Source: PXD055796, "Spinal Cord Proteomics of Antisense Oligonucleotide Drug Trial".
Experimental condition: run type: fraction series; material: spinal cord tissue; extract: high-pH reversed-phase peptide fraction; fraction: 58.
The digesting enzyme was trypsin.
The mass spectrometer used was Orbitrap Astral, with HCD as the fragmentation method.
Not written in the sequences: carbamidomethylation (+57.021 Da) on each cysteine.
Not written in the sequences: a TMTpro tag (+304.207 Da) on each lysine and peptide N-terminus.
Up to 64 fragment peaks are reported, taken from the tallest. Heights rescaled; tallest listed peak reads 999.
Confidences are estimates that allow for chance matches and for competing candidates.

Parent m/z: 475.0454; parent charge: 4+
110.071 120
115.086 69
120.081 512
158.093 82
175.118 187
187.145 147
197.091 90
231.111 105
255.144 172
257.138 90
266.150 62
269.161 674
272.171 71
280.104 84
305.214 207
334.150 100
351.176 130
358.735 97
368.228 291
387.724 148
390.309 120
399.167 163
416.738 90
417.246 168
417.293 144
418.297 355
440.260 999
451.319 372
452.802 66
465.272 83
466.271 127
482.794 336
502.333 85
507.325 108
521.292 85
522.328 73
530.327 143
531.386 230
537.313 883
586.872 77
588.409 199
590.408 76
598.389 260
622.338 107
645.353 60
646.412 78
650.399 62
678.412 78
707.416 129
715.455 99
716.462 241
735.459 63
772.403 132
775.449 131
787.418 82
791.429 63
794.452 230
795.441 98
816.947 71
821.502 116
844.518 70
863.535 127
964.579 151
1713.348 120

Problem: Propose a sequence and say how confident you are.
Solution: LLGQFTLIGIPPAPR
Conf.: high

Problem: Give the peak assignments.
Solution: {"imm. F": 120.08, "y1-NH3": 158.09, "y1": 175.12, "y2-NH3": 255.14, "internal PPA": 266.15, "y5++": 269.16, "y2": 272.17, "tag ion": 305.21, "a1": 390.31, "b1": 418.30, "y4": 440.26, "b2": 531.39, "y5": 537.31, "b3": 588.41, "y6": 650.40, "y7": 707.42, "b4": 716.46, "b5": 863.54, "b6": 964.58}

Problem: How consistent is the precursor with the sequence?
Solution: Theory gives m/z 475.0453; the error is then +0.2 ppm.

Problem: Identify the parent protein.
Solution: Stress-70 protein, mitochondrial (HSPA9, P38646), residues 499 to 513.

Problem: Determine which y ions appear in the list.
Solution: y1, y2, y4, y5, y6 and y7.